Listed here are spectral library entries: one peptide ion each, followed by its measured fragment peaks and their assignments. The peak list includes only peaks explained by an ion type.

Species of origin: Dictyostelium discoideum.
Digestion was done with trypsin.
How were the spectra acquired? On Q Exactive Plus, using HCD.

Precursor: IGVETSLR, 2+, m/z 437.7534
129.103 38 int. GV-CO
143.118 12 a(2)
157.097 3 int. GV
158.092 9 y(1)-NH3
171.113 25 b(2)
173.128 11 int. SL-CO
175.119 33 y(1)
183.113 2 int. SL-H2O
201.123 15 int. SL
229.118 11 int. VE
270.181 10 b(3)
271.175 3 y(2)-NH3
286.139 2 int. GVE
288.203 15 y(2)
352.701 15 y(6)++
375.235 10 y(3)
399.228 7 b(4)
428.746 7 precursor-H2O++
476.283 42 y(4)
587.316 3 y(5)-H2O
605.326 59 y(5)
704.395 30 y(6)
743.408 2 y(7)-H2O
761.416 100 y(7)
Chance of being right: 0.99

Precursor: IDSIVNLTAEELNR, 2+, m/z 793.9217
175.120 29 y(1)
201.123 27 a(2)
229.119 42 b(2)
289.162 17 y(2)
298.140 52 b(3)-H2O
316.150 42 b(3)
401.241 10 a(4)
411.225 10 b(4)-H2O
415.220 20 int. DSIV
429.232 8 b(4)
528.306 7 b(5)
531.290 9 y(4)
642.340 7 b(6)
660.334 9 y(5)
731.368 39 y(6)
755.434 18 b(7)
784.920 19 precursor-H2O++
785.413 25 precursor-NH3++
832.420 100 y(7)
945.500 28 y(8)
1059.544 81 y(9)
1158.621 58 y(10)
Chance of being right: 0.99

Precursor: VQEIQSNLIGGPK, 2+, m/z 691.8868
129.103 16 y(1)-H2O
147.113 10 y(1)
200.139 10 a(2)
202.082 6 int. SN
211.108 37 b(2)-NH3
216.097 3 int. QS
226.155 7 y(2)-H2O
228.134 100 b(2)
244.166 20 y(2)
258.107 14 int. QE
301.187 23 y(3)
330.141 3 int. QSN
340.152 4 b(3)-NH3
353.183 9 int. QEI-H2O
357.176 66 b(3)
358.210 60 y(4)
371.193 9 int. QEI
442.266 4 a(4)
470.259 17 b(4)
471.293 26 y(5)
584.378 11 y(6)
598.322 9 b(5)
633.343 8 y(12)-H2O++
642.359 3 y(12)++
682.881 9 precursor-H2O++
685.351 7 b(6)
698.416 13 y(7)
785.451 44 y(8)
896.492 15 y(9)-NH3
913.512 61 y(9)
1025.554 4 b(9)
1026.593 38 y(10)
1082.582 3 b(10)
1137.626 3 y(11)-H2O
1155.640 74 y(11)
Chance of being right: 0.99

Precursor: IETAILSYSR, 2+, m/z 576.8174
136.076 40 immonium Y
145.097 9 int. TA-CO
158.092 10 y(1)-NH3
173.092 11 int. TA
173.129 4 int. LS-CO
175.120 28 y(1)
185.129 7 int. AI
199.181 7 int. IL-CO
201.124 7 int. LS
215.139 63 a(2)
227.175 3 int. IL
243.134 69 b(2)
245.125 8 y(2)-NH3
262.150 3 y(2)
286.176 9 int. TAI
326.169 12 b(3)-H2O
344.183 18 b(3)
397.209 18 b(4)-H2O
415.218 18 b(4)
425.215 11 y(3)
446.747 3 y(8)-H2O++
495.223 3 y(4)-NH3
510.295 3 b(5)-H2O
512.248 48 y(4)
528.305 15 b(5)
567.811 39 precursor-H2O++
608.306 4 y(5)-NH3
625.330 74 y(5)
641.389 4 b(6)
738.415 43 y(6)
809.454 24 y(7)
910.500 100 y(8)
1021.538 4 y(9)-H2O
1039.538 16 y(9)
Chance of being right: 0.99